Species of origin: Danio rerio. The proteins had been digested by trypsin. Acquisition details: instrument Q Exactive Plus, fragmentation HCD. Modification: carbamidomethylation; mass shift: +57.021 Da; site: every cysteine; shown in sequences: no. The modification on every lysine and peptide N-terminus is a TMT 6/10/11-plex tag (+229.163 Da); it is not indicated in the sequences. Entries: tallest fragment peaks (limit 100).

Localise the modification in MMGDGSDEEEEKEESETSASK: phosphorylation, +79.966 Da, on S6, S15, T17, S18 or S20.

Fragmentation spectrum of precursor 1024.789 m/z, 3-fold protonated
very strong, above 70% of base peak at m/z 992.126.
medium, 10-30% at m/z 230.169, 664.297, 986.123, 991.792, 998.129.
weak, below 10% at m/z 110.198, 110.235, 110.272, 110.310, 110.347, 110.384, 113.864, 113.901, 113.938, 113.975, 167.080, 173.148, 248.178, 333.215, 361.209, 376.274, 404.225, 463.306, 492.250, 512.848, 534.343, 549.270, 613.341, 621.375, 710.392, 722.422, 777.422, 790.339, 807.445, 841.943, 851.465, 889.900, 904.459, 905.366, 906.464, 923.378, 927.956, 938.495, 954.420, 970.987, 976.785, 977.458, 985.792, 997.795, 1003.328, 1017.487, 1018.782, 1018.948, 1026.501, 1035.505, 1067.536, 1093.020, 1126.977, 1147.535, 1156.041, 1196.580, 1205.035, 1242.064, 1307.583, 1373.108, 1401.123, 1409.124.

Compatible with y10²⁺ at 777.422, y12²⁺ at 906.464 and y14²⁺ at 1035.505: S6. Not compatible: S15. On the basis of y5 at 722.422, y12²⁺ at 906.464 and y14²⁺ at 1035.505, the site that fits is S6, not T17. The observation of y5 at 722.422, y12²⁺ at 906.464 and y14²⁺ at 1035.505 is consistent with S6 and inconsistent with S18. The modification is located at S6, i.e. MMGDGS(+79.97)DEEEEKEESETSASK.

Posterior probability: 0.99
Identified fragments: tag ion (230.169); a1 (333.215); b1 (361.209); y1 (376.274); y2 (463.306); b2 (492.250); y3 (534.343); b3 (549.270); y4 (621.375); b4 (664.297); y5 (722.422); y10²⁺ (777.422); b6-H3PO4 (790.339); y11²⁺ (841.943); y6 (851.465); b12-H3PO4²⁺ (889.900); b7-H3PO4 (905.366); y12²⁺ (906.464); y7 (938.495); b13-H3PO4²⁺ (954.420); y13²⁺ (970.987); precursor-H3PO4³⁺ (992.126); precursor-H2O³⁺ (1018.782); b14-H3PO4²⁺ (1018.948); y14-H2O²⁺ (1026.501); y14²⁺ (1035.505); y8 (1067.536); y15²⁺ (1093.020); b16-H3PO4²⁺ (1126.977); y17-H3PO4²⁺ (1156.041); y9 (1196.580); y17²⁺ (1205.035); y19-H3PO4²⁺ (1242.064); y20-H3PO4²⁺ (1307.583)